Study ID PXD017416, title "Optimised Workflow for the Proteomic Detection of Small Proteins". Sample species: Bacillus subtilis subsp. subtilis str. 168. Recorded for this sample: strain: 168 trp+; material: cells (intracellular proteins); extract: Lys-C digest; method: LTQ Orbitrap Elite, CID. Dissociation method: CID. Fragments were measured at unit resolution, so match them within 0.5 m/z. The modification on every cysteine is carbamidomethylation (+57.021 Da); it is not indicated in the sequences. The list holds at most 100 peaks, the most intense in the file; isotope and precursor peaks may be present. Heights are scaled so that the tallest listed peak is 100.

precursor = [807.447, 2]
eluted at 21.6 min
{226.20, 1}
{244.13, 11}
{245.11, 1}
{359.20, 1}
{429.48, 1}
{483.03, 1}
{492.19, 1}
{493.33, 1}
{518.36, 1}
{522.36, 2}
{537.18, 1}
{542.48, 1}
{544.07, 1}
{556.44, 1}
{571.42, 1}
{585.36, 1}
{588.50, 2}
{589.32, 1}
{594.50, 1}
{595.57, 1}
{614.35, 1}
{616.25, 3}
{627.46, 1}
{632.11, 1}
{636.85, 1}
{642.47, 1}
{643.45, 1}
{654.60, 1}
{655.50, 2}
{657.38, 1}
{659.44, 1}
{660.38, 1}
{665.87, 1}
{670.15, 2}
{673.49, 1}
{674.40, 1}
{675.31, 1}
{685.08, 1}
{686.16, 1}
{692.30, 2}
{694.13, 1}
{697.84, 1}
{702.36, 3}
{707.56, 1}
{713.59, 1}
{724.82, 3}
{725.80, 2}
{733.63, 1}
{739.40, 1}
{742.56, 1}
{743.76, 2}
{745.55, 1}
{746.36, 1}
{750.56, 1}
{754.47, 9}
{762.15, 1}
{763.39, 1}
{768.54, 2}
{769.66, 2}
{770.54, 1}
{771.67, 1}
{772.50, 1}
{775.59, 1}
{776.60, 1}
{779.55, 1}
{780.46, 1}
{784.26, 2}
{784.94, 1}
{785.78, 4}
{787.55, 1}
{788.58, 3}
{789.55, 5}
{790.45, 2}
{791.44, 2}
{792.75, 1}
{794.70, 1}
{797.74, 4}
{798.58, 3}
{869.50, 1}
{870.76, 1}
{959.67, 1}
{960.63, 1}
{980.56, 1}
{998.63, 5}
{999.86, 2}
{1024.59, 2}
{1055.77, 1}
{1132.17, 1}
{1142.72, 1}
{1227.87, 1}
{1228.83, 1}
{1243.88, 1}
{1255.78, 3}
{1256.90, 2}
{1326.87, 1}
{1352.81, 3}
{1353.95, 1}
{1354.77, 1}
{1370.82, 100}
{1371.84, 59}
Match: ITRGQVLTEGSIDPK, probability 99%
Mods: none
Molecular formula: C69H120N20O24
Matched intensity: 61%
Backbone bonds with an ion: 4 of 14
Protein: DNA-directed RNA polymerase subunit beta' (rpoC, P37871)
Protein positions: 1018-1032
Organism: Bacillus subtilis
Order taken from the database: I1-V6, L7-E9, G10-I12, P14-K15
Peaks accounted for: 1370.82 b13, 1371.84 b13 isotope, 244.13 y2, 998.63 b9, 1255.78 b12, 1352.81 b13-18, 616.25 y6, 655.50 b6, 1256.90 b12 isotope, 1353.95 b13-18 isotope